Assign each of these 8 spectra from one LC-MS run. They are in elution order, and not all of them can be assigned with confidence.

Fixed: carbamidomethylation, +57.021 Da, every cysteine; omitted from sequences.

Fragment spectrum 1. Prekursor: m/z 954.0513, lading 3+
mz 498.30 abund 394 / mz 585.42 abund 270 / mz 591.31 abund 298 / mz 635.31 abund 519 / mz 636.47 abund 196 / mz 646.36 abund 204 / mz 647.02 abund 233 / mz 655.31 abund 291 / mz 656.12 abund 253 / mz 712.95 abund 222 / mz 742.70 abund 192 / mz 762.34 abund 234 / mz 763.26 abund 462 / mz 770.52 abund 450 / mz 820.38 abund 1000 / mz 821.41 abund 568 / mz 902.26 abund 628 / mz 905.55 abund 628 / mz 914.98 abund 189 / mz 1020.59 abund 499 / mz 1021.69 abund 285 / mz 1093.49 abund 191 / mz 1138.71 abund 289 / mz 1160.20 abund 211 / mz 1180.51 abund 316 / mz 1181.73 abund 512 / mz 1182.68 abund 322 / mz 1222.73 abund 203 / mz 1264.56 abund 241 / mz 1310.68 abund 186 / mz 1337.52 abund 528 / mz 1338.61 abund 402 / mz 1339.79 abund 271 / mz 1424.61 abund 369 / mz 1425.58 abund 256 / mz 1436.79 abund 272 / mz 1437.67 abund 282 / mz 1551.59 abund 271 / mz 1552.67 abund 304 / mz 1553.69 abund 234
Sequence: ALREDNAYCEDVDECAEGQHYCR (99%)
Formula: C114H170N36O45S3
Fragment annotation: [(820.38, "y6+"), (821.41, "y6+ isotope"), (1337.52, "b11+"), (635.31, "y4+"), (1181.73, "b20++"), (1020.59, "y8+"), (763.26, "y5+"), (770.52, "b7+"), (498.30, "y3+"), (1424.61, "y11+"), (1180.51, "y9+"), (1552.67, "b13+ isotope"), (655.31, "y10++"), (1138.71, "y18++"), (1021.69, "y8+ isotope"), (1437.67, "b12+ isotope"), (1436.79, "b12+"), (1551.59, "b13+"), (585.42, "b5+"), (1425.58, "y11+ isotope"), (762.34, "y12++"), (712.95, "y11++"), (1222.73, "b10+"), (636.47, "y4+ isotope"), (1093.49, "b9+")]

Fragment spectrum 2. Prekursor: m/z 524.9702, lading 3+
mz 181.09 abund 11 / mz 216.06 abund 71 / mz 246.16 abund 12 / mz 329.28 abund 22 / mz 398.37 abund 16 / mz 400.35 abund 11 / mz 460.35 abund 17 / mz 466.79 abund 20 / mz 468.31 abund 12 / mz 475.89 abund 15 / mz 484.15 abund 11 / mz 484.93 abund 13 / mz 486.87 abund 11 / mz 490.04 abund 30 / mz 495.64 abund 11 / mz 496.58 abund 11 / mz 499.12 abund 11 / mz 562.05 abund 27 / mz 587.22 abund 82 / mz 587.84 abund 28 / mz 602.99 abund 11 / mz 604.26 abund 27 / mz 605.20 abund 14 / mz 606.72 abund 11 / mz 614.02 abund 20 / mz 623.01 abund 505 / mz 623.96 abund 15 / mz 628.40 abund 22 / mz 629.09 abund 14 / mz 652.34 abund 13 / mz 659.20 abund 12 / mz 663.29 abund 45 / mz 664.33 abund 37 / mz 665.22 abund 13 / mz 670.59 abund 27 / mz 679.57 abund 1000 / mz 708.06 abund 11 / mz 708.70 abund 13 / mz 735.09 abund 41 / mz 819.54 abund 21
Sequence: SQIALKLGVTSNDVK (99%)
Formula: C68H121N19O23
Fragment annotation: [(679.57, "y13++"), (623.01, "y12++"), (587.22, "y11++"), (216.06, "b2+"), (663.29, "y6+"), (670.59, "y13-H2O++"), (329.28, "b3+"), (819.54, "y8+"), (466.79, "y9++")]

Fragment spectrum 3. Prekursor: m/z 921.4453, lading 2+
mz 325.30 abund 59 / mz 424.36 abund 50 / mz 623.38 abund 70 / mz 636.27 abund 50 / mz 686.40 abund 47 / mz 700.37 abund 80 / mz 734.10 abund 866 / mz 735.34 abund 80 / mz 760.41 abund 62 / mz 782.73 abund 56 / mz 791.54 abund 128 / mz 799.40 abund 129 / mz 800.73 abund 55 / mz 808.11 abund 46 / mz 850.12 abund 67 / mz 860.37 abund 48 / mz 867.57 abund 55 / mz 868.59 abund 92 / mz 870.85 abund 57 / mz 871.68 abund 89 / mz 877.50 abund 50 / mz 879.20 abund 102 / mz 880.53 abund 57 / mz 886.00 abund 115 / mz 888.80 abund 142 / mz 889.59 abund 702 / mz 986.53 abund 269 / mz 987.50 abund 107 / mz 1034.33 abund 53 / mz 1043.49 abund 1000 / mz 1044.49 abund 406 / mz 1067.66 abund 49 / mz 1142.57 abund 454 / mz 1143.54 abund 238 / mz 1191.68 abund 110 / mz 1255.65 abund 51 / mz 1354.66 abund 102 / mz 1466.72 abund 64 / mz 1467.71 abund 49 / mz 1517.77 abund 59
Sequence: IM[Oxidation]DPNIVGPEHYDVAR (99%)
Formula: C80H124N22O26S
Fragment annotation: [(1043.49, "y9+"), (734.10, "y13++"), (889.59, "y7+"), (1142.57, "y10+"), (1044.49, "y9+ isotope"), (986.53, "y8+"), (1143.54, "y10+ isotope"), (799.40, "b7+"), (791.54, "y14++"), (1191.68, "a11+"), (987.50, "y8+ isotope"), (1354.66, "a12+"), (700.37, "b6+"), (623.38, "y5+"), (1466.72, "y13+"), (760.41, "y6+"), (1255.65, "y11+"), (1467.71, "y13+ isotope")]

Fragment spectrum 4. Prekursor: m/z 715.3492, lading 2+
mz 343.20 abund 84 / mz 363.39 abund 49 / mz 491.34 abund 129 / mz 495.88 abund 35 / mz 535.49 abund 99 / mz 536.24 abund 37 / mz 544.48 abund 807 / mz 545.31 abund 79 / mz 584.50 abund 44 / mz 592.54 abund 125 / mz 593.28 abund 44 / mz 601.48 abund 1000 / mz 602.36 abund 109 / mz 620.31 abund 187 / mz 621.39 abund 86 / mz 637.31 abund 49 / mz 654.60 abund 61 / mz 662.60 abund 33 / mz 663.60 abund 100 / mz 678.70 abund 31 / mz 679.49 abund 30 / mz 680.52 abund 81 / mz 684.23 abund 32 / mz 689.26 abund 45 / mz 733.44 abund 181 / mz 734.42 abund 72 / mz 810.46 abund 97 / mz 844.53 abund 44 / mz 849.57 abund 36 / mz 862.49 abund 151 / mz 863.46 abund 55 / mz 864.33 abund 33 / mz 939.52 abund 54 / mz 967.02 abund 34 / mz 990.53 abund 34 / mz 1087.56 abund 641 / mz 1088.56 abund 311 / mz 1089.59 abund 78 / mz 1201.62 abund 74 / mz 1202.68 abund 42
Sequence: DINPQELEQTSR (99%)
Formula: C58H96N18O24
Fragment annotation: [(601.48, "y10++"), (544.48, "y9++"), (1087.56, "y9+"), (1088.56, "y9+ isotope"), (620.31, "y5+"), (733.44, "y6+"), (862.49, "y7+"), (491.34, "y4+"), (592.54, "y10-H2O++"), (535.49, "y9-H2O++"), (810.46, "b7+"), (621.39, "y5+ isotope"), (343.20, "b3+"), (1201.62, "y10+"), (734.42, "y6+ isotope"), (863.46, "y7+ isotope"), (939.52, "b8+"), (363.39, "y3+"), (844.53, "y7-H2O+"), (1202.68, "y10+ isotope"), (495.88, "y8++"), (990.53, "y8+")]

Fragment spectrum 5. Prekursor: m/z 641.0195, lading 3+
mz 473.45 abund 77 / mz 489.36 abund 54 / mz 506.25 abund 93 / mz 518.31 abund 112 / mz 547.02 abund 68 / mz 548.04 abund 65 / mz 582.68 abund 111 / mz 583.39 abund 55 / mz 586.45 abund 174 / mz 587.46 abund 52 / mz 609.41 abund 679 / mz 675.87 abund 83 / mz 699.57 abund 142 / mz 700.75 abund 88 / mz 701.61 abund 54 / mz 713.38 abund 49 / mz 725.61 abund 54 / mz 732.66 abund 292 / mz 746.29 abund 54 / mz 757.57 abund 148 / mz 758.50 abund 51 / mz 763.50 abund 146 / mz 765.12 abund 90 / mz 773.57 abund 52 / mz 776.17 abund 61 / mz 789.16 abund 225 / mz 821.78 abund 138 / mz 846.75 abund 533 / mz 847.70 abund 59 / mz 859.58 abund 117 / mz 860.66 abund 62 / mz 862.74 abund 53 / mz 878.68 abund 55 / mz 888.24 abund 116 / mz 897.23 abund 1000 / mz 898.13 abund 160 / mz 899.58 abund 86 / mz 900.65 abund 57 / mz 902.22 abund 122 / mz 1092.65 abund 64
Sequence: KTDIIADAAYCILTKPK (99%)
Formula: C86H145N21O26S
Fragment annotation: [(897.23, "y16++"), (846.75, "y15++"), (732.66, "y13++"), (789.16, "y14++"), (586.45, "y5+"), (757.57, "b7+"), (699.57, "y6+"), (859.58, "y7+"), (888.24, "b16++ or y16-H2O++"), (899.58, "b9+"), (675.87, "y12++"), (473.45, "y4+"), (860.66, "y7+ isotope"), (900.65, "b9+ isotope"), (587.46, "y5+ isotope"), (758.50, "b7+ isotope")]

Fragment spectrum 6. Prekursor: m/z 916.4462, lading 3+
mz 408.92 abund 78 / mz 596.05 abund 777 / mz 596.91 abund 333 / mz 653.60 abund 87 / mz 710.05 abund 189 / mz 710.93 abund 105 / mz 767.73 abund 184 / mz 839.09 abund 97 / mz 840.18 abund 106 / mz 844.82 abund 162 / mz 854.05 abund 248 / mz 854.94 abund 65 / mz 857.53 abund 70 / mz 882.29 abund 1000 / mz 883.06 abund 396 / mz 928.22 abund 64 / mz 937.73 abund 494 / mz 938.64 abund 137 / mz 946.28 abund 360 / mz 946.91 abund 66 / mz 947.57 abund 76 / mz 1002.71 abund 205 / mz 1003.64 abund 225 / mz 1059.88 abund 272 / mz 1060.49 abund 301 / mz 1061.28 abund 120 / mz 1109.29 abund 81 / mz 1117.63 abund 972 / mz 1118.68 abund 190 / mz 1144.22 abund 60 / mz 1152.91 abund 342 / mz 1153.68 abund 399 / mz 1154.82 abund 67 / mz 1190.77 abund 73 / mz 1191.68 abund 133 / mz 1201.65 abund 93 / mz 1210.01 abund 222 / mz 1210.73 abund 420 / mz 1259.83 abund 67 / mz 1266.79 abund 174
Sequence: TDLNADNLQGGDDLDPNYVLSSRVR (90%)
Formula: C114H183N35O44
Fragment annotation: [(882.29, "y16++"), (596.05, "y10++"), (946.28, "y17++"), (1152.91, "y21++"), (1059.88, "y19++"), (1210.01, "y22++"), (1002.71, "y18++"), (710.05, "y12++"), (767.73, "y13++"), (653.60, "y11++"), (408.92, "y7++"), (1190.77, "y10+"), (857.53, "b8+")]

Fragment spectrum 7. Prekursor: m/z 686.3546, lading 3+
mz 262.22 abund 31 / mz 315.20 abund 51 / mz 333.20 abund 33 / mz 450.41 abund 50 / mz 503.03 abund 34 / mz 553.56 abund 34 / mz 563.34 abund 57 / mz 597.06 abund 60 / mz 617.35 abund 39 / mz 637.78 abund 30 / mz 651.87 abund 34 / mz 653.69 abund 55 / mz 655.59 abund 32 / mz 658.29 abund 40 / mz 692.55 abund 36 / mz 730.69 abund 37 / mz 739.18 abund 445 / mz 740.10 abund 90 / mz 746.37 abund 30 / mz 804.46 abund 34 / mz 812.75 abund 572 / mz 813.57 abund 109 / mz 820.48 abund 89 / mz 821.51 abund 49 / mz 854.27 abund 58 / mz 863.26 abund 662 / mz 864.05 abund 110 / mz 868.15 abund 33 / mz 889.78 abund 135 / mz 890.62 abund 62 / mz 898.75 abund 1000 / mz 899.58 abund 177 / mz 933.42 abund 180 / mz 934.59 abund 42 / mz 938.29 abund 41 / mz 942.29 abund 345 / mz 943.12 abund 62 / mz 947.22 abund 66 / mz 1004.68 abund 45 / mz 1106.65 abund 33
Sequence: TCIGVTTVLSM[Oxidation]TTLMIGSR (25%); else TCIGVTTVLSMTTLM[Oxidation]IGSR (15%); else something else (60%)
Same sequence; the site is what is uncertain.
Fragment annotation (best match): [(898.75, "y17++ or b17++"), (739.18, "b14-H2O++"), (942.29, "b18++"), (933.42, "b18-H2O++ or b18-NH3++"), (889.78, "b17-H2O++ or y17-H2O++"), (563.34, "y5+"), (658.29, "y6-H2O+")]

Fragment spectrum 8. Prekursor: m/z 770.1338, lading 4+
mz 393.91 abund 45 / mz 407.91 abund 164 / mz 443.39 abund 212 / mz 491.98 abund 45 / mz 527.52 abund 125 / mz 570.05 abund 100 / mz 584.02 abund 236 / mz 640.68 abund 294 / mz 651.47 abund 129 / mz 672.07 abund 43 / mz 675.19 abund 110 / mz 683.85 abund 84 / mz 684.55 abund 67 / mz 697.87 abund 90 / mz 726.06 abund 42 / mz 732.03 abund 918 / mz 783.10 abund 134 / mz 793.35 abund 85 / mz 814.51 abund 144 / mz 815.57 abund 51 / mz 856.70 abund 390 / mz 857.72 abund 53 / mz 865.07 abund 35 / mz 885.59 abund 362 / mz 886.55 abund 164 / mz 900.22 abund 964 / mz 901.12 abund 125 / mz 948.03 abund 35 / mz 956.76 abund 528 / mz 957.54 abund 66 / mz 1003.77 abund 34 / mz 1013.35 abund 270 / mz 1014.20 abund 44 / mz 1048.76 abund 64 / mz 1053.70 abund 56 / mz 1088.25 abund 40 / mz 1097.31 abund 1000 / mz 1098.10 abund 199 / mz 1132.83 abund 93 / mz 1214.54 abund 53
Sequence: RHPFLYAPAILSFAVDFEHALQSCCK (99%)
Formula: C141H209N37O37S2
Fragment annotation: [(1097.31, "y19++"), (900.22, "y15++ or b16++"), (732.03, "y19+++"), (956.76, "y16++"), (856.70, "y14++"), (885.59, "b7+"), (640.68, "b11++ or y10++"), (1013.35, "y17++"), (584.02, "b10++"), (443.39, "b7++"), (407.91, "b6++"), (886.55, "b7+ isotope"), (814.51, "b6+"), (783.10, "y13++"), (651.47, "b5+"), (527.52, "b9++"), (1132.83, "y20++"), (697.87, "y11++"), (793.35, "b14++"), (683.85, "b12++"), (1048.76, "y18++"), (1053.70, "b9+"), (1214.54, "y21++"), (815.57, "b6+ isotope"), (491.98, "b8++"), (1088.25, "y19-H2O++")]

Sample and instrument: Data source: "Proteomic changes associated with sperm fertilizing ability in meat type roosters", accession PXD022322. The biological source of the sample is Gallus gallus. Sperm proteins separated by SDS-PAGE, gel slices reduced, alkylated, trypsin digested; nanoLC (C18, 90 min gradient) on LTQ Orbitrap Velos, positive DDA, CID, triplicate injections. The protease here was trypsin. MS used: LTQ Orbitrap Velos. Fragments were measured at unit resolution, so match them within 0.5 m/z.